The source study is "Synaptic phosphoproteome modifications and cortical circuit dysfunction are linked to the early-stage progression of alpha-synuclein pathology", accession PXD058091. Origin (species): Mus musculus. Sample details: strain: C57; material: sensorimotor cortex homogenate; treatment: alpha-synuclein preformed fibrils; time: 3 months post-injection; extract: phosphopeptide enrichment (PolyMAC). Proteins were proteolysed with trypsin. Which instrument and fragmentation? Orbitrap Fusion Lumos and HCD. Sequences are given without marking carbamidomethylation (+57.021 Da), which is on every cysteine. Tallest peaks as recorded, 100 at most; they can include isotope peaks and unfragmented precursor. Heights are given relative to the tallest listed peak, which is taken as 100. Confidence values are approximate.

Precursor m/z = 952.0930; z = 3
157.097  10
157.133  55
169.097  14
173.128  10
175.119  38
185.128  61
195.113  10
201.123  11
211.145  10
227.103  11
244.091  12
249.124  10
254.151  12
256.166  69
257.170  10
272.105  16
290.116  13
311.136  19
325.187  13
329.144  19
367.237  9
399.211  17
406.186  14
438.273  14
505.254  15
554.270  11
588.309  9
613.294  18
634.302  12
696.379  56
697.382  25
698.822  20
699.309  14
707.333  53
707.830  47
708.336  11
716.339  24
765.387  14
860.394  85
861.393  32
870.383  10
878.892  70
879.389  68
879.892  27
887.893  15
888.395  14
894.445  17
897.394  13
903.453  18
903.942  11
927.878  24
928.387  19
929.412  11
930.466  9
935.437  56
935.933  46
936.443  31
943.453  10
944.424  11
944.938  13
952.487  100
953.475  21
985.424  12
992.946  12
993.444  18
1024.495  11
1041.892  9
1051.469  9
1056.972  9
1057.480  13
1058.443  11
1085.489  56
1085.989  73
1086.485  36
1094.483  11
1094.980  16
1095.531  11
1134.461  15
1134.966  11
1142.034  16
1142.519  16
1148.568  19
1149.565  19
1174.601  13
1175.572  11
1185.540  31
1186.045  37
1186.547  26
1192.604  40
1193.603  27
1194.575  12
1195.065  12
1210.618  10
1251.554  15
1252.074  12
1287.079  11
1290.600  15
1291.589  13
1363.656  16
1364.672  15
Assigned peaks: 175.12: y1; 406.19: y3; 505.25: y4; 634.30: y5; 860.39: y7; 927.88: y15^2+; 185.13: b2; 256.17: b3; 929.41: y8-98; 707.33: y12-98^2+; 878.89: y15-98^2+; 935.44: y16-98^2+; 992.95: y17-98^2+; 1056.97: y18-98^2+; 1085.49: y19-98^2+; 1142.03: y20-98^2+; 1185.54: y21-98^2+; 1251.55: b23-18^2+; 157.13: a2; 173.13: internal-SL-28; 201.12: internal-SL; 211.15: internal-IP; 227.10: internal-PE; 244.09: internal-QD; 272.11: internal-AMS-18; 290.12: internal-AMS; 257.17: b3 isotope; 707.83: y12-98^2+ isotope; 708.34: y12-98^2+ 2nd isotope; 861.39: y7 isotope; 879.39: y15-98^2+ isotope; 879.89: y15-98^2+ 2nd isotope; 928.39: y15^2+ isotope; 935.93: y16-98^2+ isotope; 936.44: y16-98^2+ 2nd isotope; 993.44: y17-98^2+ isotope; 1057.48: y18-98^2+ isotope; 1085.99: y19-98^2+ isotope; 1086.49: y19-98^2+ 2nd isotope; 1186.05: y21-98^2+ isotope; 1186.55: y21-98^2+ 2nd isotope
Proposed sequence: AIAMSLGQDIPMDQRAES(ph)PEEVACR
Reliability: firm
Elemental formula: C113H189N34O44PS3; Monoisotopic mass: 2853.2497 Da; Matched intensity: 57%; From protein: E3 ubiquitin-protein ligase HUWE1 (Huwe1, Q7TMY8); Residues: 1378-1402; Protein's organism: Mus musculus